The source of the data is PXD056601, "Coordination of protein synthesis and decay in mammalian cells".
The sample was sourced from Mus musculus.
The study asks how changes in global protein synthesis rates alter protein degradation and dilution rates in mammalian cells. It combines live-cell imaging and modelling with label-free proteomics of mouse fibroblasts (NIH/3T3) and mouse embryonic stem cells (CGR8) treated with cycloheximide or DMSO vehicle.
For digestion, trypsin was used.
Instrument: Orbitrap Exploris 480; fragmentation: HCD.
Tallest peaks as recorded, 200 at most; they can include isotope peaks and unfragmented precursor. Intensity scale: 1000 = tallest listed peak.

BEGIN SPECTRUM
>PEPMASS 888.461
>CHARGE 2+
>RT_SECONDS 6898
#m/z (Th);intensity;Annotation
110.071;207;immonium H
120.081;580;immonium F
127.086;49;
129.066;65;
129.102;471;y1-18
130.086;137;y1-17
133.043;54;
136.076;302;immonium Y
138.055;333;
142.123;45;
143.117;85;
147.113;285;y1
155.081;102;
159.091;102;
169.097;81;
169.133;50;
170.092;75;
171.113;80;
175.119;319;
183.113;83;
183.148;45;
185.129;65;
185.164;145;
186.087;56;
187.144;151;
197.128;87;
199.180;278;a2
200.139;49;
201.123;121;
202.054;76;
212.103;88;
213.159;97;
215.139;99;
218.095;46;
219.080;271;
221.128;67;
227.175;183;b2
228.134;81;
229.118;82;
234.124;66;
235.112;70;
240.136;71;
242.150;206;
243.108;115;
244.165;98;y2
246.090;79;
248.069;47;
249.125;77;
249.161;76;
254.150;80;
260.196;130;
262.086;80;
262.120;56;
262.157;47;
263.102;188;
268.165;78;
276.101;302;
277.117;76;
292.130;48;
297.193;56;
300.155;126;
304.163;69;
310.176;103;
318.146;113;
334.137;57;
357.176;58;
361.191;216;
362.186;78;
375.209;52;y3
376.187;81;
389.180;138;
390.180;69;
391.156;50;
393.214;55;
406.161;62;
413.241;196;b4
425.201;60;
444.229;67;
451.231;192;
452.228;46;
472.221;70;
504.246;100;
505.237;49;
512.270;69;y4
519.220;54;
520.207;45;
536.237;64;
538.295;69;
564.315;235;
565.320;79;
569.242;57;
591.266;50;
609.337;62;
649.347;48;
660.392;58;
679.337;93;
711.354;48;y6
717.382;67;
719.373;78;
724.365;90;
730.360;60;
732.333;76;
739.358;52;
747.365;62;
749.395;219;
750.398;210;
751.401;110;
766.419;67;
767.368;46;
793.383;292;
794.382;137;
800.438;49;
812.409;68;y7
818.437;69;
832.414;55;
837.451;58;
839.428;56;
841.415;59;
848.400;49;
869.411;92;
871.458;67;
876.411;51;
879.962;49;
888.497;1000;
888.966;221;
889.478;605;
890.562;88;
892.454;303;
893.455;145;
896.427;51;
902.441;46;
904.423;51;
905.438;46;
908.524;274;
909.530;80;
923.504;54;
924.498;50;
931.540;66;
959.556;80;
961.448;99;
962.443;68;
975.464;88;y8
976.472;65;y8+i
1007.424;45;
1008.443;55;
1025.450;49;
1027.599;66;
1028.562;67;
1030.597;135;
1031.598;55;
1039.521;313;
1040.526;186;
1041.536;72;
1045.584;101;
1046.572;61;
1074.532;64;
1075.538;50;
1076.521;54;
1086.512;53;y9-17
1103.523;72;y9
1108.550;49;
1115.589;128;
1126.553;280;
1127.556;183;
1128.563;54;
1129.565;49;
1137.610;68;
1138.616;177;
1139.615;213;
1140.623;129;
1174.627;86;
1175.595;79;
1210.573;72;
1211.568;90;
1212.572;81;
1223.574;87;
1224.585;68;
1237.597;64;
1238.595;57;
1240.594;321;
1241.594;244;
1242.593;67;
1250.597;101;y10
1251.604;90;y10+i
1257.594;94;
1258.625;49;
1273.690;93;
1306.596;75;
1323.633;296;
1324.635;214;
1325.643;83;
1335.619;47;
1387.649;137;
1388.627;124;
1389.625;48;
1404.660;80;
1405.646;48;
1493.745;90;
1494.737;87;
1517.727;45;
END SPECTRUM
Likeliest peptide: IIADIFQYTAQHMPK
Assignment confidence: 0.99
Alternatives: none in contention
Theoretical neutral mass: 1774.9076 Da | Observed mass: 1774.907 Da | Order not fixed by the main ion series: A3-D4, A10-Q11